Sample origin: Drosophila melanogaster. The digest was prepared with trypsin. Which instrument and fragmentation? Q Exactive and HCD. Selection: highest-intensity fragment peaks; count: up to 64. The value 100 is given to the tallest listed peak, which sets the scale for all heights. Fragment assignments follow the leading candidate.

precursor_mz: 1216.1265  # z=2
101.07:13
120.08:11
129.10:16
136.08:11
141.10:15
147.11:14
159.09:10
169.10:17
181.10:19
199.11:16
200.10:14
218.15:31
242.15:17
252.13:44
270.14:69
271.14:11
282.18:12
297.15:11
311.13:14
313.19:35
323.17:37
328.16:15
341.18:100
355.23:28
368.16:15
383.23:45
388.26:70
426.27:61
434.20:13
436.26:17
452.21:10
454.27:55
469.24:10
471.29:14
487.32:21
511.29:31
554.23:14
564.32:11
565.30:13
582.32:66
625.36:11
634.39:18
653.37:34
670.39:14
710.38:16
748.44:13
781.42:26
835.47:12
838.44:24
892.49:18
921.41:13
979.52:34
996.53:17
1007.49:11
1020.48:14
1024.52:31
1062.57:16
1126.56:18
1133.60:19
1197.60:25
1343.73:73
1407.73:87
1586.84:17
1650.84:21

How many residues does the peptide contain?
Residues: 24.

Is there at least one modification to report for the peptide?
Yep: oxidation on M14.

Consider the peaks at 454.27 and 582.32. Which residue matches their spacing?
The gap comes to 128.05. The residue that fits is glutamine (Q), residue mass 128.06.

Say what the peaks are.
147.11,y1 +K
218.15,y2 +A
388.26,y4 +GI
487.32,y5 +V
634.39,y6 +F
748.44,y7 +N
835.47,y8 +S
892.49,y9 +G
979.52,y10 +S
1126.56,y11 +M[+15.9949]
1197.60,y12 +A
1407.73,y14 +PI
1650.84,y16 +GW
169.10,b2 +AP
270.14,b3 +T
341.18,b4 +A
454.27,b5 +I
582.32,b6 +Q
653.37,b7 +A
781.42,b8 +Q
838.44,b9 +G
1024.52,b10 +W
129.10,y1-18
1062.57,y11-64
1133.60,y12-64
1343.73,y14-64
1586.84,y16-64
252.13,b3-18
323.17,b4-18
436.26,b5-18
564.32,b6-18
565.30,b6-17
1007.49,b10-17
141.10,a2
242.15,a3
313.19,a4
426.27,a5
625.36,a7
996.53,a10
181.10,internal PT-18
199.11,internal PT
200.10,internal QA
282.18,internal PIA
328.16,internal QAQ
383.23,internal PTAI
511.29,internal PTAIQ
101.07,Q immonium
120.08,F immonium
159.09,W immonium

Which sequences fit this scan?
APTAIQAQGWPIAM[+15.9949]SGSNFVGIAK
Match probability: 0.99
Competing matches: -

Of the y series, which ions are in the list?
y1, y2, y4, y5, y6, y7, y8, y9, y10, y11, y12, y14 and y16.

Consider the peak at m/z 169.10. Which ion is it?
The signal at m/z 169.10 is annotated b2: the first 2 residues (AP), charge 1+.

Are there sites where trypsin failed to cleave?
No missed sites.